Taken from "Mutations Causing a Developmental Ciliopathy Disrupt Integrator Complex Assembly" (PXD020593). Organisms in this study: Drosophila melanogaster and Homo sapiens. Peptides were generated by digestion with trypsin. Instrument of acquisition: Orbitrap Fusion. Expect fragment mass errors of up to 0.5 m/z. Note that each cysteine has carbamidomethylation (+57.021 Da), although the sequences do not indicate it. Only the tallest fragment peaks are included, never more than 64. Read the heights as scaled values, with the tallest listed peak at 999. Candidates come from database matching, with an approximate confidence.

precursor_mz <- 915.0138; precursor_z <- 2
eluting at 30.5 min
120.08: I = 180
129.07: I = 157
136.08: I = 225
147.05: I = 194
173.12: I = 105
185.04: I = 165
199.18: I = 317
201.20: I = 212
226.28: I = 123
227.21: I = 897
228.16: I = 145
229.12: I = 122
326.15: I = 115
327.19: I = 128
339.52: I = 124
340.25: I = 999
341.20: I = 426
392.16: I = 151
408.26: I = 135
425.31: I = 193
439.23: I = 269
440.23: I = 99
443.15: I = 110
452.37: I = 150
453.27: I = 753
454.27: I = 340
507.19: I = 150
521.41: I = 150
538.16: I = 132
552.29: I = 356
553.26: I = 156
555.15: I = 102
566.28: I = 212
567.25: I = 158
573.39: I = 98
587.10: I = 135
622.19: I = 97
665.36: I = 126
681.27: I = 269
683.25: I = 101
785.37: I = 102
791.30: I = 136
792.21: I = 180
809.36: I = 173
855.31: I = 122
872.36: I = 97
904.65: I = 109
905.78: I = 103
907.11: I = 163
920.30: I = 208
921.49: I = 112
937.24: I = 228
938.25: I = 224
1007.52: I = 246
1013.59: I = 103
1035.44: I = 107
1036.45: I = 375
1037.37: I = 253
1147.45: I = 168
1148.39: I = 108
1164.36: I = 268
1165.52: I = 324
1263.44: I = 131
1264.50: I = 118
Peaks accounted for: y1 at 147.05; y4 at 392.16; y6 at 681.27; y7 at 809.36; y8 at 937.24; y9 at 1036.45; y10 at 1164.36; y11 at 1263.44; b2 at 227.21; b3 at 340.25; b4 at 453.27; b5 at 566.28; b6 at 665.36; y1-H2O at 129.07; y7-H2O at 791.30; y8-NH3 at 920.30; y10-NH3 at 1147.45; a2 at 199.18; a4 at 425.31; y8-NH3 M+1 at 921.49; y9 M+1 at 1037.37; y10-NH3 M+1 at 1148.39; y11 M+1 at 1264.50
Best candidate: ILLLLVQVQQCEGSTK (prob. 99%)
Modified residues: only the fixed ones
Elemental formula: C80H141N21O25S
Share of listed intensity explained: 49%
Bond coverage: 11 of 15
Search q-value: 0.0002
Protein match: Mesoderm-expressed 2, isoform B (Mes2, Q9VNP3)
Protein's organism: Drosophila melanogaster
Neutral mass: 1828.013 Da